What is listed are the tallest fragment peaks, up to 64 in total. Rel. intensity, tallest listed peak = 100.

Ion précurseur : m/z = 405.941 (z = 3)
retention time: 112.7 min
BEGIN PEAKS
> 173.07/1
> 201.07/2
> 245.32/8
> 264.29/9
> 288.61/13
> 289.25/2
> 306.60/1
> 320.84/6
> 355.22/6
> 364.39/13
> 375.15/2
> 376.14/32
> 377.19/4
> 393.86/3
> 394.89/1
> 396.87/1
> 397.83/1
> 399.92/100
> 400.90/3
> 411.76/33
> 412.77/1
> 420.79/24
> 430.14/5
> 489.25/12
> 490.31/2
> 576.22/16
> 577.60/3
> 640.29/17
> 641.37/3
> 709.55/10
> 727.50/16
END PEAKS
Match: (+229.16)-SIPLSIK(+229.16) (prob. 0.85); (+229.16)-SLPLSLK(+229.16) (prob. 0.10)
I/L variants: identical fragment masses.
Formula: C51[13C]8H104N10[15N]2O14; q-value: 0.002; Measured neutral mass: 1214.801 Da
Peaks accounted for (top candidate):
245.32  y2(2+)
264.29  b3(2+)
288.61  y3(2+)
320.84  b4(2+)
355.22  b5-18(2+)
364.39  b5(2+)
376.14  y1
377.19  y1 isotope
393.86  y5(2+)
399.92  parent-18(3+)
411.76  b6-18(2+)
420.79  b6(2+)
430.14  b2
489.25  y2
490.31  y2 isotope
576.22  y3
640.29  b4
641.37  b4 isotope

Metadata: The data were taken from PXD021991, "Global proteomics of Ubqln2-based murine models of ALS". The study's record names Homo sapiens and Mus musculus. Conditions of this sample: material: hippocampus; tmt channels: Ubqln2 knockout and wild type littermates mixed; method: TMT10-plex SPS-MS3, Orbitrap Fusion; fraction: 7. Cleavage enzyme: trypsin. The spectra were recorded with CID fragmentation. Fragment tolerance: 0.5 m/z.